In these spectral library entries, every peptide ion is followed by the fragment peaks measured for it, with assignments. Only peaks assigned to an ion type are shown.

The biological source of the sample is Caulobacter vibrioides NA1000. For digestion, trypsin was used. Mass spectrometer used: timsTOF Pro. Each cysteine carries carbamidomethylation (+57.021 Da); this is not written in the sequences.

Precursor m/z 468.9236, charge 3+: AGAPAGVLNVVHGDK
m/z 226.117 I 15 [int. GAP];
m/z 297.153 I 7 [b4];
m/z 313.184 I 5 [int. NVV];
m/z 319.159 I 39 [y3];
m/z 319.168 I 24 [y6-17^2];
m/z 325.186 I 37 [int. PAGV];
m/z 376.188 I 6 [y7-17^2];
m/z 438.211 I 8 [y4-18];
m/z 441.248 I 5 [y8^2];
m/z 456.219 I 50 [y4];
m/z 535.289 I 11 [b12-17^2];
m/z 546.286 I 10 [y11-17^2];
m/z 594.331 I 7 [y12-18^2];
m/z 636.344 I 9 [y6-18];
m/z 654.364 I 29 [y6];
m/z 751.375 I 15 [y7-17];
m/z 768.399 I 54 [y7];
m/z 881.481 I 45 [y8];
m/z 1037.574 I 37 [y10];
m/z 1108.603 I 12 [y11];
m/z 1205.661 I 100 [y12]
Posterior probability: 99%

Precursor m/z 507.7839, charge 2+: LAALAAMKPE
m/z 256.164 I 26 [b3];
m/z 260.139 I 9 [int. MK];
m/z 369.250 I 4 [b4];
m/z 373.207 I 28 [y3];
m/z 402.214 I 14 [int. AAMK];
m/z 407.208 I 5 [y8-17^2];
m/z 412.288 I 5 [a5];
m/z 440.285 I 5 [b5];
m/z 504.246 I 28 [y4];
m/z 511.322 I 6 [b6];
m/z 575.285 I 36 [y5];
m/z 646.319 I 100 [y6];
m/z 759.408 I 34 [y7];
m/z 830.442 I 24 [y8];
m/z 901.486 I 7 [y9]
Posterior probability: 99%